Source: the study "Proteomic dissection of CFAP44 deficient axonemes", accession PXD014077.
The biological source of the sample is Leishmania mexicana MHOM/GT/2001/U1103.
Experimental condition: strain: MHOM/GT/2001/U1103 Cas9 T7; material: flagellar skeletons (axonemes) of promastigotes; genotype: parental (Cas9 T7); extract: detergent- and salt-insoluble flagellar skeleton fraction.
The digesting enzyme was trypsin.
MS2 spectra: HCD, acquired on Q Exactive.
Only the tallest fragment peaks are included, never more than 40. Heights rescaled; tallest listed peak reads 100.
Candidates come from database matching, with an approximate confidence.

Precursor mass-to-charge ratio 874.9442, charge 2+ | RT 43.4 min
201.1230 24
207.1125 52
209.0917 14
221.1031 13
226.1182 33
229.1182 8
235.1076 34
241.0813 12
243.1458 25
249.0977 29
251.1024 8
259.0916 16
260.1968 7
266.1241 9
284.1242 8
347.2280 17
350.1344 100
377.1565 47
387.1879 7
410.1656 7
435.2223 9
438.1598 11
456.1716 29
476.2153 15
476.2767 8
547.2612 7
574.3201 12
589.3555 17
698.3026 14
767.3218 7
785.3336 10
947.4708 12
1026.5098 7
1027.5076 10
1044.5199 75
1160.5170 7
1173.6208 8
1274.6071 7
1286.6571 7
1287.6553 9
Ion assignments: y2 (260.20) | y3 (347.23) | y5 (589.36) | y9 (947.47) | y10 (1044.52) | y12 (1286.66) | b2 (235.11) | b3 (350.13) | b11 (1160.52) | y10-H2O (1026.51) | a2 (207.11) | internal SL (201.12) | internal DI (229.12) | internal NK (243.15) | internal PGE (284.12) | internal PGEGD (456.17) | y12 M+1 (1287.66)
Peptide candidates: {"SFDINKPGEGDIESLK": "99%"}
Precursor error: +6.3 ppm | Matched intensity: 58% | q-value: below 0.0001 | From protein: protein-synthesizing GTPase (LMXM_09_1070, E9AMV9) | Organism: Leishmania mexicana